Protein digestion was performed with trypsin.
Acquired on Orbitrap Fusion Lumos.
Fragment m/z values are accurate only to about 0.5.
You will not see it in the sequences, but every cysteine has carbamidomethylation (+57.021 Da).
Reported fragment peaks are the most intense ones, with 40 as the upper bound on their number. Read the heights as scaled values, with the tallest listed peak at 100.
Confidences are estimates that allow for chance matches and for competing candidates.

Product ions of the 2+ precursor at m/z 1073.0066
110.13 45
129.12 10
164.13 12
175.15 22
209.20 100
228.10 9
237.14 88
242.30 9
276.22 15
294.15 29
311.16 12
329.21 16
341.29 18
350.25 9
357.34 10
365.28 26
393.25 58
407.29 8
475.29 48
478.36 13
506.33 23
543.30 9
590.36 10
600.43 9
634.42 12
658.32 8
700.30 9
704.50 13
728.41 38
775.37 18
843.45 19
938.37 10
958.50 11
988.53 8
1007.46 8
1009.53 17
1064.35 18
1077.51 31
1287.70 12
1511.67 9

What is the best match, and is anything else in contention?
#1 HVGVLQGSTQEAYANDNWR, probability 99%

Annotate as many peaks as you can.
{"y1": 175.15, "a2": 209.20, "b2": 237.14, "b3-H2O": 276.22, "b3": 294.15, "a4": 365.28, "b4": 393.25, "y3": 475.29, "a5": 478.36, "b5": 506.33, "y4": 590.36, "b6": 634.42, "y5": 704.50, "y6": 775.37, "y7": 938.37, "b10": 1007.46, "y8": 1009.53, "p-H2O 2+": 1064.35, "y13": 1511.67}

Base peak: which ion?
The ion a2 gives the peak at m/z 209.20; it corresponds to the first 2 residues (HV), charge 1+, minus CO.